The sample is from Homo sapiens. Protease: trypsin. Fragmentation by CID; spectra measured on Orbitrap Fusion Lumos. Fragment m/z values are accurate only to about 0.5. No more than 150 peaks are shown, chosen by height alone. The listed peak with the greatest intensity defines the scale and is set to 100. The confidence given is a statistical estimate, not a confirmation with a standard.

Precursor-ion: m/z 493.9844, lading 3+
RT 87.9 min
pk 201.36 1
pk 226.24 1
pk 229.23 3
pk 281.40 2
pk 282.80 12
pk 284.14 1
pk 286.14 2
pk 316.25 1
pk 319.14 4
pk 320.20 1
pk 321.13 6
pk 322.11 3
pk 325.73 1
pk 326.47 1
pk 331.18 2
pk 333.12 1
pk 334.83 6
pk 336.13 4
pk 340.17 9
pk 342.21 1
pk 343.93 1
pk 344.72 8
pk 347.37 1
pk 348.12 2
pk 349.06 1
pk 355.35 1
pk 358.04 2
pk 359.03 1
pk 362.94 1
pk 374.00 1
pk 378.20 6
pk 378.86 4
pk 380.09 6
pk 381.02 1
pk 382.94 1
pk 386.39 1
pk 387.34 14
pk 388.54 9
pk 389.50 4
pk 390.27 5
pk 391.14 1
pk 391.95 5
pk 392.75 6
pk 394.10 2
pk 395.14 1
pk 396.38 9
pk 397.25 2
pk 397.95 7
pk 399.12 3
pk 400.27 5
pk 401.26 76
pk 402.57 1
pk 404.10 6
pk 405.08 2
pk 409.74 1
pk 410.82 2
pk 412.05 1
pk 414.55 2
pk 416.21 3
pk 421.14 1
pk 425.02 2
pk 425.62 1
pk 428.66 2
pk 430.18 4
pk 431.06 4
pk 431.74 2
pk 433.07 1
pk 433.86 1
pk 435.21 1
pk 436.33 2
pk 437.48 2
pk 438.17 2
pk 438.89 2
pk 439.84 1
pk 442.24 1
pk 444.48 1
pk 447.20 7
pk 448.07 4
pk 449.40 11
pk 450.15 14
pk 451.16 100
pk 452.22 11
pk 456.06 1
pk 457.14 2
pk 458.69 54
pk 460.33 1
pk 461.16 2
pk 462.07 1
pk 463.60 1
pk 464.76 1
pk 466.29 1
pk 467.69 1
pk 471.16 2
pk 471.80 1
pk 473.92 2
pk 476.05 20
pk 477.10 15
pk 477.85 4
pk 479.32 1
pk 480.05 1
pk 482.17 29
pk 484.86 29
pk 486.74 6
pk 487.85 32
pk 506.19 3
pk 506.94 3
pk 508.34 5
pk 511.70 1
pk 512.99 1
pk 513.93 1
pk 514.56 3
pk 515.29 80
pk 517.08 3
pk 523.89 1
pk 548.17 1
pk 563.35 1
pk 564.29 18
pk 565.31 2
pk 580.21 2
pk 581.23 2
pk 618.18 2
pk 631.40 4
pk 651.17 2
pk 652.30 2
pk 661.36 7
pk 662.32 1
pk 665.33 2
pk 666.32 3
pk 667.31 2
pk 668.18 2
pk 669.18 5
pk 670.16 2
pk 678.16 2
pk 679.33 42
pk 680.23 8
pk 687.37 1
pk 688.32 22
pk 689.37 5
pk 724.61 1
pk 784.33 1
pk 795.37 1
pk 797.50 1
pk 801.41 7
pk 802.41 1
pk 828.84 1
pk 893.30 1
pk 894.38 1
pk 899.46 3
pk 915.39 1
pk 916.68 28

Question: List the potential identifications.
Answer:
#1 [+304.2071]-VLNGIDLK[+304.2071] (99%)

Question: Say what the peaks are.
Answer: 282.80 is y2²⁺, 340.17 is y3²⁺, 401.26 is b5²⁺, 404.10 is b1, 405.08 is b1 iso1, 450.15 is b6-H2O²⁺ or b6-NH3²⁺, 451.16 is y1, 452.22 is y1 iso1, 458.69 is b6²⁺, 482.17 is y6²⁺, 487.85 is parent-H2O³⁺, 515.29 is b7²⁺, 564.29 is y2, 565.31 is y2 iso1, 631.40 is b3, 661.36 is y3-H2O, 662.32 is y3-H2O iso1, 679.33 is y3, 680.23 is y3 iso1, 688.32 is b4, 689.37 is b4 iso1, 801.41 is b5, 802.41 is b5 iso1

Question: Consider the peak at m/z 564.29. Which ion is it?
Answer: m/z 564.29 is assigned as y2, that is, the last 2 residues (LK), charge 1+.